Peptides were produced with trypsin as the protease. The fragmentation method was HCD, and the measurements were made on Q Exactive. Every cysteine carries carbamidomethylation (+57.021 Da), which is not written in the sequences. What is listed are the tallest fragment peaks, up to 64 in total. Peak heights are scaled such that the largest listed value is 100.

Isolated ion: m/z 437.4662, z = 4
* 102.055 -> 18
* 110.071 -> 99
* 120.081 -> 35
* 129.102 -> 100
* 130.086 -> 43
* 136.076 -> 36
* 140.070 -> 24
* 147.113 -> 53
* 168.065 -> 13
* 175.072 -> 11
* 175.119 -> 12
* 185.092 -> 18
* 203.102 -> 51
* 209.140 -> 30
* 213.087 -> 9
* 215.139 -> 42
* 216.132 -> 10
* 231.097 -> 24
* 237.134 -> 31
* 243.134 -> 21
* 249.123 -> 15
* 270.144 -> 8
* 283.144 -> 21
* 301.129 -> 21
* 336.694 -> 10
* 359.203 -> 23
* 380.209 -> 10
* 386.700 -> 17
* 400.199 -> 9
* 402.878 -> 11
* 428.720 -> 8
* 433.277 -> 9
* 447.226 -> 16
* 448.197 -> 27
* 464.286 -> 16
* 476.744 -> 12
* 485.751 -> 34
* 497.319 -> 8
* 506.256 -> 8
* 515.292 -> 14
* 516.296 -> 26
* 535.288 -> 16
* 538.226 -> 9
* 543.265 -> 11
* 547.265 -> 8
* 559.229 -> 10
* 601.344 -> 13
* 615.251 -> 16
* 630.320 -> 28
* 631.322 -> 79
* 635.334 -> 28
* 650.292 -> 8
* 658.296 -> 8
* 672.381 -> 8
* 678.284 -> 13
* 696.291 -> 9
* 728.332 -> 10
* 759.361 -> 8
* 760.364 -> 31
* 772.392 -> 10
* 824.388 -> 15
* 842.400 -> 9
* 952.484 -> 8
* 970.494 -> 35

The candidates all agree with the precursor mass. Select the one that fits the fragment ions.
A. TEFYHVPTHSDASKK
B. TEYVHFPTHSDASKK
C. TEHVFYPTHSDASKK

A - TEFYHVPTHSDASKK.

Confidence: 99%
Fragment ions: 102.06 Imm-E; 110.07 Imm-H; 120.08 Imm-F; 129.10 y1-H2O; 130.09 y1-NH3; 136.08 Imm-Y; 147.11 y1; 203.10 a2; 209.14 int HV-CO; 213.09 b2-H2O; 216.13 int SK; 231.10 b2; 237.13 int HV; 301.13 int YH; 386.70 y7++; 400.20 int YHV; 402.88 y11+++; 433.28 y4; 448.20 int FYH; 476.74 y9-H2O++; 485.75 y9++; 506.26 y13+++; 535.29 y10++; 538.23 int PTHSD; 547.27 int FYHV; 635.33 y6; 650.29 a5; 678.28 b5; 772.39 y7; 952.48 y9-H2O; 970.49 y9